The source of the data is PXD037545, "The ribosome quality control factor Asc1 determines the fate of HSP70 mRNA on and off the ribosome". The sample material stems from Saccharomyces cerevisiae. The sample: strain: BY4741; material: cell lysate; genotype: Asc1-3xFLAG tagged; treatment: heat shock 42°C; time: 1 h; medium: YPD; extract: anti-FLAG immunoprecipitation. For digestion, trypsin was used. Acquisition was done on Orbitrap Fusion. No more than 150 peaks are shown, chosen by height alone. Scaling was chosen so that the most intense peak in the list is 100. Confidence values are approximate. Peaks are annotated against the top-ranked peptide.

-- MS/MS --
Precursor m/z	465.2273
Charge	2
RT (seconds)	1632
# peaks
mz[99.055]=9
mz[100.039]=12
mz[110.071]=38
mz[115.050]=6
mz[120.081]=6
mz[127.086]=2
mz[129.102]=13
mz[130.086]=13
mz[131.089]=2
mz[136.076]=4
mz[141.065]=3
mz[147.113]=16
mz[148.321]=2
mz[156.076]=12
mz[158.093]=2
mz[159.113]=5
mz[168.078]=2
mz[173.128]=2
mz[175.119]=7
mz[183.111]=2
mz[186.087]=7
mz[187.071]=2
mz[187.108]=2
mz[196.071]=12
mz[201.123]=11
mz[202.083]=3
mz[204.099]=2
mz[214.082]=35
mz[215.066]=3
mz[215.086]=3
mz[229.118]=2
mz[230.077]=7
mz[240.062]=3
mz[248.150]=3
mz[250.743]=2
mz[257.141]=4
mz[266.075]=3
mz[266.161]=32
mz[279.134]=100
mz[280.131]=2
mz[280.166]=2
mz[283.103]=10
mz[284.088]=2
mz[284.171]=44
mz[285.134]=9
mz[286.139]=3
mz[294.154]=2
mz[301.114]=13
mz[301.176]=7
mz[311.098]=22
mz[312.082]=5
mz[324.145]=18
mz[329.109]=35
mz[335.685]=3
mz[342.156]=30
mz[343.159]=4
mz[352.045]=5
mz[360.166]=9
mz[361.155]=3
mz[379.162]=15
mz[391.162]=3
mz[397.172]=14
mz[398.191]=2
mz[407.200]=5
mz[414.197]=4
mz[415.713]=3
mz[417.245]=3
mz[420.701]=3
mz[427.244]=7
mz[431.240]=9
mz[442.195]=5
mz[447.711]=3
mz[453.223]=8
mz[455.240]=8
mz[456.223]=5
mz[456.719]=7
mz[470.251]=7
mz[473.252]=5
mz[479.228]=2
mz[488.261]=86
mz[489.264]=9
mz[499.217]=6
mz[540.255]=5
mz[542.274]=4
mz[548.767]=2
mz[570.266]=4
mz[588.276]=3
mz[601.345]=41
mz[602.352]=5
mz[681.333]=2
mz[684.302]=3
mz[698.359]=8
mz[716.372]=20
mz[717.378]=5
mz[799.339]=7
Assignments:
m/z 147.113: y1 +K
m/z 284.171: y2 +H
m/z 431.240: y3 +F
m/z 488.261: y4 +G
m/z 601.345: y5 +I
m/z 301.176: y5²⁺
m/z 716.372: y6 +D
m/z 415.713: y7²⁺ +N
m/z 100.039: b1 +[Formyl]-A
m/z 214.082: b2 +N
m/z 329.109: b3 +D
m/z 442.195: b4 +I
m/z 499.217: b5 +G
m/z 129.102: y1-H2O
m/z 130.086: y1-NH3
m/z 266.161: y2-H2O
m/z 470.251: y4-H2O
m/z 698.359: y6-H2O
m/z 407.200: y7-NH3²⁺
m/z 196.071: b2-H2O
m/z 311.098: b3-H2O
m/z 312.082: b3-NH3
m/z 186.087: a2
m/z 301.114: a3
m/z 414.197: a4
m/z 456.223: precursor-H2O²⁺
m/z 456.719: precursor-NH3²⁺
m/z 201.123: internal DI-CO
m/z 202.083: internal ND-CO
m/z 229.118: internal DI
m/z 230.077: internal ND
m/z 257.141: internal FH-CO
m/z 285.134: internal FH
m/z 286.139: internal DIG
m/z 342.156: internal GFH
m/z 343.159: internal NDI
m/z 455.240: internal IGFH
m/z 110.071: imm(H)
m/z 120.081: imm(F)
m/z 131.089: y1-NH3 13C
m/z 215.086: b2 13C
m/z 489.264: y4 13C
m/z 602.352: y5 13C
m/z 717.378: y6 13C
What it could be:
#1 [Formyl]-ANDIGFHK (fairly confident)
Mods: formylation on the N-terminus
Chemical formula: C41H60N12O13
Mass error: -0.3 ppm
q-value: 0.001
Source protein: Small ribosomal subunit protein uS14B (RPS29B, P41058)
Location: 47-54
Taxon: Saccharomyces cerevisiae
Measured neutral mass: 928.440 Da
Residues whose order the peaks leave open: none